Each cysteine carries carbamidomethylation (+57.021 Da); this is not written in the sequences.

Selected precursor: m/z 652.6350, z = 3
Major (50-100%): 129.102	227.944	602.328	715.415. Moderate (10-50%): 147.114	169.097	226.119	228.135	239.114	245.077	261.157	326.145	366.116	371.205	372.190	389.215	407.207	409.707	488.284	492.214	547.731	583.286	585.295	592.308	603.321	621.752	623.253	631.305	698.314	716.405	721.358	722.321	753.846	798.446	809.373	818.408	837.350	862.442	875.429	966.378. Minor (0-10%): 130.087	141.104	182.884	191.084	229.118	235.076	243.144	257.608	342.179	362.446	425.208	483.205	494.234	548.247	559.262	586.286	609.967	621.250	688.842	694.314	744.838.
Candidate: M[Oxidation]SMKEVDEQM[Oxidation]LNVQNK (0.90) / MSM[Oxidation]KEVDEQM[Oxidation]LNVQNK (0.05)
The doubt is over which residue is modified.
Modifications: oxidation on M1 and oxidation on M10
Monoisotopic mass: 1954.8798 Da
Mass error: +1.7 ppm
Cleavages seen: 13 of 15
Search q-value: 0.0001
Stretches of unproven order: M1-S2, K4-E5
Interpreted peaks (first sequence): y1-H2O (129.102), y1-NH3 (130.087), y1 (147.114), b2 (235.076), y2-H2O (243.144), y2 (261.157), int NVQ (342.179), b3 (366.116), y3-H2O (371.205), y3-NH3 (372.190), y3 (389.215), y4 (488.284), b9++ (547.731), y5-NH3 (585.295), y5 (602.328), b10++ (621.250), b10++ isotope (621.752), b5 (623.253), prec-CH4SO+++ (631.305), y6 (715.415), b6 (722.321), y7-CH4SO (798.446), b7 (837.350), y7 (862.442), b8 (966.378)
Probably co-isolated: THSVSADPSCRPGPGVQGPESATWK, charge 4, m/z 652.81; its peaks: b2 (239.114), b3 (326.145), b6 (583.286), y5 (592.308), b7 (698.314), y6 (721.358), y7 (818.408), y8 (875.429)

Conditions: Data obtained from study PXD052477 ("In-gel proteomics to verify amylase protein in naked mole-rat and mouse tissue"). Organisms in this study: Mus musculus and Heterocephalus glaber. Sample details: extract: in-gel tryptic digest. Protease: trypsin. Instrument: Orbitrap Exploris 480, HCD.